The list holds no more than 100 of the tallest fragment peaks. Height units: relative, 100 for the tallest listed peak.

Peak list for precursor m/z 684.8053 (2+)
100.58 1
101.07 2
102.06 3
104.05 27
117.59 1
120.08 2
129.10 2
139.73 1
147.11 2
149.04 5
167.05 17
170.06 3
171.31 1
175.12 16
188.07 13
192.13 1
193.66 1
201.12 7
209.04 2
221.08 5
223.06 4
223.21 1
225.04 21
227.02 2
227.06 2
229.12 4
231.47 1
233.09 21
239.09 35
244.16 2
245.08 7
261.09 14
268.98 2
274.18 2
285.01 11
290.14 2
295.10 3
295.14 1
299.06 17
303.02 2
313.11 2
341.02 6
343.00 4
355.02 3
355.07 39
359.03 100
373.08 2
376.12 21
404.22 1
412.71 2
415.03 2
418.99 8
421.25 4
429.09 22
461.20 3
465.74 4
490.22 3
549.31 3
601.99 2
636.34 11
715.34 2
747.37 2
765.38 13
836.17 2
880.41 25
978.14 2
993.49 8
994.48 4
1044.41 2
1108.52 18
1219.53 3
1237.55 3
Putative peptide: MEDIDESQFVR - 99%
Mods: none
Bonds covered: 10 of 10
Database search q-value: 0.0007
From protein: Molybdopterin synthase catalytic subunit (NITMOv2_1438, A0A0K2GA93)
Species: Nitrospira moscoviensis
Order not fixed by the main ion series: none
Assigned peaks: 104.05 -> imm. M; 880.41 -> y7; 376.12 -> b3; 233.09 -> a2; 1108.52 -> y9; 175.12 -> y1; 261.09 -> b2; 765.38 -> y6; 636.34 -> y5; 993.49 -> y8; 421.25 -> y3; 102.06 -> imm. E; 1237.55 -> y10; 549.31 -> y4; 747.37 -> y6-H2O; 274.18 -> y2; 120.08 -> imm. F; 101.07 -> imm. Q; 404.22 -> y3-NH3

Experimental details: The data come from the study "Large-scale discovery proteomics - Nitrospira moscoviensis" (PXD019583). Organism: Nitrospira moscoviensis. Experimental condition: run type: fraction series; strain: M-1; genome: NZ_CP011801.1; material: cells; medium: NOB mineral salts medium with nitrite; setting: membrane bioreactor, steady state; extract: soluble protein fraction, high pH reversed-phase fractionated; fraction: high pH fraction 2. Enzymatic digestion was performed using trypsin. These spectra were measured on Q Exactive.